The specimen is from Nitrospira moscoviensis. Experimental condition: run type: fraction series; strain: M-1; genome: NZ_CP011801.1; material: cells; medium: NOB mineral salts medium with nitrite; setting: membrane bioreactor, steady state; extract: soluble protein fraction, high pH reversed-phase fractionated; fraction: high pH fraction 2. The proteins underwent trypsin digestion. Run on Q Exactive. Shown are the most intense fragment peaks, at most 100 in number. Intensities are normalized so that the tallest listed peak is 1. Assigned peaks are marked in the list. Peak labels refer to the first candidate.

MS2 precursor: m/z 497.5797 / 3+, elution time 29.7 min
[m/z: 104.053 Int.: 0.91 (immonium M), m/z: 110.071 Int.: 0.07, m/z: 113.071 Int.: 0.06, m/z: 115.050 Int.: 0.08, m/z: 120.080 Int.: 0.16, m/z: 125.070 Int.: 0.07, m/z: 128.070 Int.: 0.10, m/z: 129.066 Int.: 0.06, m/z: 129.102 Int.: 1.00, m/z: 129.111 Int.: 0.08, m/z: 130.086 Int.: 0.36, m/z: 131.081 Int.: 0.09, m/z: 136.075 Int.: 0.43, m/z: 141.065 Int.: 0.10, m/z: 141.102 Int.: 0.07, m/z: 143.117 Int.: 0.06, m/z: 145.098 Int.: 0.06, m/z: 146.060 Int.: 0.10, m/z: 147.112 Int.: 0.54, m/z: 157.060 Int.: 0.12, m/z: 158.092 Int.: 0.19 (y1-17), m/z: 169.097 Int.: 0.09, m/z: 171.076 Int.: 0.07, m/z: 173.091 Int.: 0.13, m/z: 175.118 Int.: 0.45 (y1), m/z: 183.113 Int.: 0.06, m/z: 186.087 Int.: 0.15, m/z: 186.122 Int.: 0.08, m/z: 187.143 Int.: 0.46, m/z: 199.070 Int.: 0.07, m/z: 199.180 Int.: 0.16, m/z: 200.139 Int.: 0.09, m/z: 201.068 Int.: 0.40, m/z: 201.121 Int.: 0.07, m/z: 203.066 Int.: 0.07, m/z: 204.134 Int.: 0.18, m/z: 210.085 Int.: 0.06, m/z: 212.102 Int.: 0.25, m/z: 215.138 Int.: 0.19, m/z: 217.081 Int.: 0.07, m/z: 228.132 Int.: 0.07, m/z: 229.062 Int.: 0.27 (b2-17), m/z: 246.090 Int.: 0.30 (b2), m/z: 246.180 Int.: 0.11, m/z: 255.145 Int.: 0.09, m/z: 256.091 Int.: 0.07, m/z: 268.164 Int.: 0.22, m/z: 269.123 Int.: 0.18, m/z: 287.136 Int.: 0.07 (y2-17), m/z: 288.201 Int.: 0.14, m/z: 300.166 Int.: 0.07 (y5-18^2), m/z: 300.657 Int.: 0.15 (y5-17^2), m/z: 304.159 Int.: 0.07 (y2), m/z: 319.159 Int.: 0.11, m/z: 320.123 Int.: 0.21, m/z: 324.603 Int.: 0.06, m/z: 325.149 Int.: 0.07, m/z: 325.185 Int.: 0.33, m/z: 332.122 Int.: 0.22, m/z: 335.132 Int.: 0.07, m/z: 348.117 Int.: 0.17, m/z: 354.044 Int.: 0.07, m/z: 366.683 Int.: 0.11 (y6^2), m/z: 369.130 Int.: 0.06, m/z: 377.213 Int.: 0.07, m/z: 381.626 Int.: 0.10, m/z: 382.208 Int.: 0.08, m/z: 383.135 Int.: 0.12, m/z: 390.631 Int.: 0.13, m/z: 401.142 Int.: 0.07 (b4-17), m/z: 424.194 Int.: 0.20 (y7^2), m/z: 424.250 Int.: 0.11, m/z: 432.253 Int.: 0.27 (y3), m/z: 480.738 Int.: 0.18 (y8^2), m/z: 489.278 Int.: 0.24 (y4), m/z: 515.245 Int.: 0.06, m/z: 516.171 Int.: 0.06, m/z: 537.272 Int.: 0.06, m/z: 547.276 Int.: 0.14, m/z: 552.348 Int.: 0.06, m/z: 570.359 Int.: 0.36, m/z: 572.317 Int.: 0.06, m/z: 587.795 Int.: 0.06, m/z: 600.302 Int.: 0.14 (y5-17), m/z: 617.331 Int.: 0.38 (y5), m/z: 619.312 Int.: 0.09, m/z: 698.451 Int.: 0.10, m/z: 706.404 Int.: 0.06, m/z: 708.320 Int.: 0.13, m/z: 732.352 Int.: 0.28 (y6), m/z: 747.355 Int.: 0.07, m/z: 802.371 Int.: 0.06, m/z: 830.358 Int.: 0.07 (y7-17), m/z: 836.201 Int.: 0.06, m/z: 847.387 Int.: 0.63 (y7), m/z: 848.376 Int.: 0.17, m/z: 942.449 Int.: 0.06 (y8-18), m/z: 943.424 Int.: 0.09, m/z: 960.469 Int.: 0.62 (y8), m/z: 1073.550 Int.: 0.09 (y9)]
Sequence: MNATILDDQGKER
ID confidence: very strong
Runners-up: none found
Mods: none | Share of listed intensity explained: 35% | Cleavages seen: 10 of 12 | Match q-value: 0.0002 | Protein: Proline--tRNA ligase (proS, A0A0K2GAC6) | Stretches of unproven order: M1-N2, A3-T4